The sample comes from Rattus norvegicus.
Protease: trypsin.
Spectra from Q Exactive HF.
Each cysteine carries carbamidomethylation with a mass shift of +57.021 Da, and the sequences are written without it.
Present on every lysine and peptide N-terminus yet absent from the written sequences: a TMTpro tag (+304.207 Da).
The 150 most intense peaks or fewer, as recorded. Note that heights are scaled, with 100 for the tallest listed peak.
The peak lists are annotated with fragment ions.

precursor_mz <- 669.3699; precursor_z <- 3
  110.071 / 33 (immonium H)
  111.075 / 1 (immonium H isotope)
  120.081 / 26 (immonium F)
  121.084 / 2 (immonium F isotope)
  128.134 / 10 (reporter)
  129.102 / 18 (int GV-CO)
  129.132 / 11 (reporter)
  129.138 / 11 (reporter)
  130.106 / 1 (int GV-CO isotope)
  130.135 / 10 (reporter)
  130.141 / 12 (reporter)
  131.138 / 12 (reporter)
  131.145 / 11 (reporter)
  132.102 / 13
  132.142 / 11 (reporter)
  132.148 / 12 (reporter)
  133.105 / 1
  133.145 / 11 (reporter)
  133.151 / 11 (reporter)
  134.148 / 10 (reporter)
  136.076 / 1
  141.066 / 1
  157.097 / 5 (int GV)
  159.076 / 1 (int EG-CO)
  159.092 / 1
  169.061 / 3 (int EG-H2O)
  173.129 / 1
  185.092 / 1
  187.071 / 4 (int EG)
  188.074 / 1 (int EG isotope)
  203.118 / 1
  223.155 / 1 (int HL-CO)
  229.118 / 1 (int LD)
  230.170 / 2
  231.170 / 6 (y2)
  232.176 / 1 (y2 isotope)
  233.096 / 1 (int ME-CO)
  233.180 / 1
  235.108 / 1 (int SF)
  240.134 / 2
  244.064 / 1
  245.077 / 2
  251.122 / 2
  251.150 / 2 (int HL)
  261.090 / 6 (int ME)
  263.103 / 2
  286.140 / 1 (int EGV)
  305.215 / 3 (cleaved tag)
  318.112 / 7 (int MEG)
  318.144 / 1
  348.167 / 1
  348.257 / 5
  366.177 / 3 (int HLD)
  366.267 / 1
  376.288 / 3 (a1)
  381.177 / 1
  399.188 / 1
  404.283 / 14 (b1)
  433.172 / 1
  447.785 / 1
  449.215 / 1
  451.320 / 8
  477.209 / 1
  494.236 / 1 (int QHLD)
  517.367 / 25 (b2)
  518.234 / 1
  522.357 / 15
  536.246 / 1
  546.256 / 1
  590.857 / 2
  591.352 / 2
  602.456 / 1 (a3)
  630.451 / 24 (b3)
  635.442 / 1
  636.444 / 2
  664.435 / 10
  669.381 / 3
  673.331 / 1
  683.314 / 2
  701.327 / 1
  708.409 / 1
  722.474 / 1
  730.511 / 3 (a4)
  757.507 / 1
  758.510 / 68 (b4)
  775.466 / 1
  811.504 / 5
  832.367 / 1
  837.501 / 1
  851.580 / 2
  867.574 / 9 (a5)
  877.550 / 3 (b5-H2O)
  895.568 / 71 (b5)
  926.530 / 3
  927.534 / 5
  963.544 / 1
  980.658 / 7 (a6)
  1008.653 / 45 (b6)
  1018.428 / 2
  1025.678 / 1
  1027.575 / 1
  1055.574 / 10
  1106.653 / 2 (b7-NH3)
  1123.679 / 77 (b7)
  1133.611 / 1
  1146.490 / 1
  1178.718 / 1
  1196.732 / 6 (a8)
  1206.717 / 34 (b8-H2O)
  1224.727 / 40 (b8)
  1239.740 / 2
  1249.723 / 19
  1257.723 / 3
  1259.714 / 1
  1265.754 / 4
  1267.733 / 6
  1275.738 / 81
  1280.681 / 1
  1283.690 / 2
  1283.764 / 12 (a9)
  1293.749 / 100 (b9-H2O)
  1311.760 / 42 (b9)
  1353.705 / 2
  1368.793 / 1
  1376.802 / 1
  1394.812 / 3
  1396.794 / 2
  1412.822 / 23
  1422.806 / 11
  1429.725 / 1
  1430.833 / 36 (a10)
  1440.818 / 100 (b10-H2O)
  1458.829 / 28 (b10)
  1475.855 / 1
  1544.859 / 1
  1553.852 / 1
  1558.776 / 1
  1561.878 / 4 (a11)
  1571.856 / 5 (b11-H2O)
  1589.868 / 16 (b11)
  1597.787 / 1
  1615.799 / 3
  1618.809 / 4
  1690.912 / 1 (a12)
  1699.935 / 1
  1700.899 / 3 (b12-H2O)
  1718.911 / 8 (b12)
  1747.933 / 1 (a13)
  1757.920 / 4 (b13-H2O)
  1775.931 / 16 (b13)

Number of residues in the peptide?
15 amino acid residues.

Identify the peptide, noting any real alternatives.
VLIQHLDTSFMEGVL
How sure: secure, 99%
Could also be: none found

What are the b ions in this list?
b1, b2, b3, b4, b5, b6, b7, b8, b9, b10, b11, b12 and b13.